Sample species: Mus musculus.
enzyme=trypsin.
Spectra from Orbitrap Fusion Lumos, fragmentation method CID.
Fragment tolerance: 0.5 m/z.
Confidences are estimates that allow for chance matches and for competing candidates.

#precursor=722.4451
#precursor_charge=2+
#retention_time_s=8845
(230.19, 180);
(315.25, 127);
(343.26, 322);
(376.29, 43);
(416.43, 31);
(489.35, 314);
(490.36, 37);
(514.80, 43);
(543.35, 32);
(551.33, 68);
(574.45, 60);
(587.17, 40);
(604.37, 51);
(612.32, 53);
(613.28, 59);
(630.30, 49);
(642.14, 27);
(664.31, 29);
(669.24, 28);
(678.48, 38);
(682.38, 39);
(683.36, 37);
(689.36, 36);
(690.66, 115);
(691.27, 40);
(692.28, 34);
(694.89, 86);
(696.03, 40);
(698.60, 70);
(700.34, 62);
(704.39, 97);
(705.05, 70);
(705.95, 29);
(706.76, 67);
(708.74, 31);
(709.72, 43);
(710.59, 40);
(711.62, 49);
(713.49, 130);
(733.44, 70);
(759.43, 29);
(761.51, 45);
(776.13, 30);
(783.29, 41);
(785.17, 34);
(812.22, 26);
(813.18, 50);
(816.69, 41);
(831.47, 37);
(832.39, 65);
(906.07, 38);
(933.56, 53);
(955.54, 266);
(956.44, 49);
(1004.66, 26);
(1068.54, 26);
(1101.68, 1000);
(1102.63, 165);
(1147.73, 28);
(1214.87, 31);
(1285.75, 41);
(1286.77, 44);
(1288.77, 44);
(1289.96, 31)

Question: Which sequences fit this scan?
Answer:
  [TMT6plex]-IPATVEDLK[TMT6plex] [high, 99%]

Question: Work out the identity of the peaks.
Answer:
m/z 376.29: y1
m/z 489.35: y2
m/z 604.37: y3
m/z 733.44: y4
m/z 933.56: y6
m/z 1004.66: y7
m/z 1101.68: y8
m/z 551.33: y8^2
m/z 343.26: b1
m/z 612.32: b4
m/z 955.54: b7
m/z 1068.54: b8
m/z 315.25: a1
m/z 713.49: prec-18^2
m/z 490.36: y2 M+1
m/z 956.44: b7 M+1
m/z 1102.63: y8 M+1